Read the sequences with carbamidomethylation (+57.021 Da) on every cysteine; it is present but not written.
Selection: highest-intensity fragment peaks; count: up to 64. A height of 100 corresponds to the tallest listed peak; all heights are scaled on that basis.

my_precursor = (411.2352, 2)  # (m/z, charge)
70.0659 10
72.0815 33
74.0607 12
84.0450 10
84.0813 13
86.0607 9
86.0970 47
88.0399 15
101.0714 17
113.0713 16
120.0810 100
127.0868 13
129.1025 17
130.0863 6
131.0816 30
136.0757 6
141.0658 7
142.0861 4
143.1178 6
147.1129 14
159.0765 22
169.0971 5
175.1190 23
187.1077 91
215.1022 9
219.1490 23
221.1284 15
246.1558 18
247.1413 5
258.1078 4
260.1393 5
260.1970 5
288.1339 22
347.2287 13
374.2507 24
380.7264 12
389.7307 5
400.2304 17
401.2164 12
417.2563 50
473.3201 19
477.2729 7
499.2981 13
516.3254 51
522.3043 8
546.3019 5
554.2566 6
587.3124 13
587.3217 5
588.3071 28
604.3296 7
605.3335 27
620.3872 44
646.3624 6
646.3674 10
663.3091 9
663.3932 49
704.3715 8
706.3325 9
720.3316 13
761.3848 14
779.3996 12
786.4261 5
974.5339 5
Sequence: GTFVK[Carbamyl]AR
Chance of being right: 90%
Other possibilities: none found
Modifications: carbamylation on K5
Chemical formula: C36H60N12O10
Monoisotopic mass: 820.4555 Da
Matched intensity: 40%
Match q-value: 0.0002
Protein match: Methionine--tRNA ligase (metG, Q9HYC7)
Position in protein: 337-343
Order not fixed by the main ion series: G1-T2
Fragment assignments: y1 = 175.1190, y2 = 246.1558, y3 = 417.2563, y4 = 516.3254, y5 = 663.3932, b2 = 159.0765, y3-NH3 = 400.2304, y4-NH3 = 499.2981, y5-NH3 = 646.3674, b2-H2O = 141.0658, b3-H2O = 288.1339, a2 = 131.0816, Imm-V = 72.0815, Imm-T = 74.0607, Imm-F = 120.0810

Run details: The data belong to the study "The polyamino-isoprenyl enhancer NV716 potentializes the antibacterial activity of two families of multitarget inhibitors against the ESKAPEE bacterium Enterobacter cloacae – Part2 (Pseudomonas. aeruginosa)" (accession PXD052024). The biological source of the sample is Pseudomonas aeruginosa BWHPSA046. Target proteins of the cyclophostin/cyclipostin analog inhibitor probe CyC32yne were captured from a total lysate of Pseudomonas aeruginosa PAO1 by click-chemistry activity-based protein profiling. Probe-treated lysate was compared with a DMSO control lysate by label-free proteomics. Experimental condition: strain: PAO1; material: total cell lysate; extract: streptavidin enrichment of desthiobiotin-clicked proteins. The sample was digested using trypsin. Spectrometer: Q Exactive Plus. Processing: isotope clusters collapsed and converted to charge 1; other peaks left as measured.